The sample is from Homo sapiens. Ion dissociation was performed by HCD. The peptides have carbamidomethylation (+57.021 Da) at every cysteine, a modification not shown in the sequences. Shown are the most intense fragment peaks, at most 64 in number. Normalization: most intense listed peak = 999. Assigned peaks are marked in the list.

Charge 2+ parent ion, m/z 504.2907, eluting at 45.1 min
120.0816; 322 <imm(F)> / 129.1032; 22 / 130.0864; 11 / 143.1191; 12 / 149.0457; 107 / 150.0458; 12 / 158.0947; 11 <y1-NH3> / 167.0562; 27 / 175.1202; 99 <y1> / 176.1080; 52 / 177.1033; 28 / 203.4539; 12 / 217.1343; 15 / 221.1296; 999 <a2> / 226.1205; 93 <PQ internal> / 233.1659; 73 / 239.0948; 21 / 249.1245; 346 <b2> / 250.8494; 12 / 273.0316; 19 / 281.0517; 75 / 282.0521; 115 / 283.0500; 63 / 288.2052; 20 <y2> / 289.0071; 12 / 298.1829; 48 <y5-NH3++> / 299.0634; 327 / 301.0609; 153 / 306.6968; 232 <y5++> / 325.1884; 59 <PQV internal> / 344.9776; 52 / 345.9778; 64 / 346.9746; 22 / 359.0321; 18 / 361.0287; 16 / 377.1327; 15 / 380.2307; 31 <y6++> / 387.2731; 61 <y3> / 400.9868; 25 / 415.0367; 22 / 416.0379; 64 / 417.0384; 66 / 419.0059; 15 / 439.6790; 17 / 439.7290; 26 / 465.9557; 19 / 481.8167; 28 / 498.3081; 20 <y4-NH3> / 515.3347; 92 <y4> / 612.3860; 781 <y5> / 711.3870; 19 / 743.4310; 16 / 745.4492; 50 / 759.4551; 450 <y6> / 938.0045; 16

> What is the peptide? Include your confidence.
TFFPQVLR
Est. probability: 0.99

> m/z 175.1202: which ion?
The ion observed at m/z 175.1202 is y1. It represents the last residue (R), charge 1+.

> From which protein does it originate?
Uncharacterized protein encoded by LINC01561 (LINC01561, Q8N1V8), residues 13 to 20.

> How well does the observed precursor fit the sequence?
The calculated value is m/z 504.2873, and the resulting error is +6.8 ppm.

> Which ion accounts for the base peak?
The identity of the m/z 221.1296 peak is a2: the first 2 residues (TF), charge 1+, minus CO.